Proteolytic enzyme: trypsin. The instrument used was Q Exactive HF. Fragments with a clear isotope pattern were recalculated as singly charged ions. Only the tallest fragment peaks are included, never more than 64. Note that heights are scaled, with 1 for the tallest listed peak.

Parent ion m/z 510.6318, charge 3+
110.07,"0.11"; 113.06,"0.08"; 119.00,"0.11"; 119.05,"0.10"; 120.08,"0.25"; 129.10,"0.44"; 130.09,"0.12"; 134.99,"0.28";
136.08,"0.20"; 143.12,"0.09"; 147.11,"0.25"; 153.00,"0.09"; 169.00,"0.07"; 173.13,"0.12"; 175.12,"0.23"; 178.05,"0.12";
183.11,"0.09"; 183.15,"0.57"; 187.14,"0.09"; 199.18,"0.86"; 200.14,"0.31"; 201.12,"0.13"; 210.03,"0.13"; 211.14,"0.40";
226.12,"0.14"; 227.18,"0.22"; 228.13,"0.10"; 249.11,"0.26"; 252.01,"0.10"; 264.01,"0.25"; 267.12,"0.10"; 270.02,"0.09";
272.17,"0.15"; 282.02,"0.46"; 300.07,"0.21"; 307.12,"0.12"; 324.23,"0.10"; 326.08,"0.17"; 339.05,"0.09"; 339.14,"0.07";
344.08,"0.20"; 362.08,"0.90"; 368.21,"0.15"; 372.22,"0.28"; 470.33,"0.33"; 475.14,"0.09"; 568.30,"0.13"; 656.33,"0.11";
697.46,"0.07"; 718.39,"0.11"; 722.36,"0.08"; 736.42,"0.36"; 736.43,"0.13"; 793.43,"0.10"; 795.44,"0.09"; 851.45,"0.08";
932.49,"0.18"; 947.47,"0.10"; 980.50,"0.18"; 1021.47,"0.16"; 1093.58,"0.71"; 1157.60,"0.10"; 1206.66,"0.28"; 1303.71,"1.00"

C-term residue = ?
K, lysine.

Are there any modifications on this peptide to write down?
None to report.

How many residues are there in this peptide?
Peptide length = 13 residues.

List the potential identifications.
IIPIIEDARHPQK (confidence 99%)

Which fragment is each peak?
y1 147.11
y3 372.22
y6 736.42
y7 851.45
y8 980.50
y9 1093.58
y10 1206.66
y11 1303.71
b2 227.18
b3 324.23
y1-H2O 129.10
y1-NH3 130.09
a2 199.18
int PIIED 568.30
imm(H) 110.07